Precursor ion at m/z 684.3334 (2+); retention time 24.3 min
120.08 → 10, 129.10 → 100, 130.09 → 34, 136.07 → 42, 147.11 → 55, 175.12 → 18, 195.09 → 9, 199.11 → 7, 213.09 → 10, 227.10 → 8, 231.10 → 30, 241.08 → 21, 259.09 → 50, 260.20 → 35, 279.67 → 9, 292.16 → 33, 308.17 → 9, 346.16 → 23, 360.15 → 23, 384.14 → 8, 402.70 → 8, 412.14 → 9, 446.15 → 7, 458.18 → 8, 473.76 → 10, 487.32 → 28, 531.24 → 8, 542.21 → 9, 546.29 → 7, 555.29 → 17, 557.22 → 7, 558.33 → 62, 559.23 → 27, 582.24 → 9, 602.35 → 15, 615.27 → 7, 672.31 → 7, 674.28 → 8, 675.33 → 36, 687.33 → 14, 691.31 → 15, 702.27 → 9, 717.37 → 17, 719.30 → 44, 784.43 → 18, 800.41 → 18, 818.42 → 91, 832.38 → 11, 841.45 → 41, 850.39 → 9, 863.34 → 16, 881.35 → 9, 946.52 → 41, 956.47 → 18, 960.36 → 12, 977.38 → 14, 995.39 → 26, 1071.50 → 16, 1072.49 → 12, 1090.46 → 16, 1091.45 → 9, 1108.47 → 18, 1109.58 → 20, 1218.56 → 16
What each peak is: 147.11 (y1 +K) | 260.20 (y2 +I) | 487.32 (y4 +NL) | 602.35 (y5 +D) | 717.37 (y6 +D) | 818.42 (y7 +T) | 946.52 (y8 +K) | 473.76 (y8(2+)) | 1109.58 (y9 +Y) | 555.29 (y9(2+)) | 259.09 (b2 +EE) | 881.35 (b7) | 995.39 (b8 +N) | 1108.47 (b9 +L) | 129.10 (y1-H2O) | 130.09 (y1-NH3) | 800.41 (y7-H2O) | 546.29 (y9-H2O(2+)) | 241.08 (b2-H2O) | 863.34 (b7-H2O) | 977.38 (b8-H2O) | 1090.46 (b9-H2O) | 1091.45 (b9-NH3) | 231.10 (a2) | 675.33 (parent-H2O(2+)) | 292.16 (int. YK) | 446.15 (int. TDDN) | 458.18 (int. DDNL) | 136.07 (immonium Y)
Call: EEYKTDDNLIK, probability 99%
Explained intensity: 61%
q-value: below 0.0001
Protein match: Fe-S metabolism associated SufE (Fjoh_1176, A5FKR7)
Order taken from the database: none

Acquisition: This one is from Flavobacterium johnsoniae UW101. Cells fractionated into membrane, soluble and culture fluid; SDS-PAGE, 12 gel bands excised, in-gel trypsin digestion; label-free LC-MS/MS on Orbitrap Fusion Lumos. Sample conditions: strain: UW101; material: soluble fraction; extract: SDS-PAGE gel bands, trypsin digest. Proteins were subjected to digestion with trypsin. Which instrument? Orbitrap Fusion Lumos.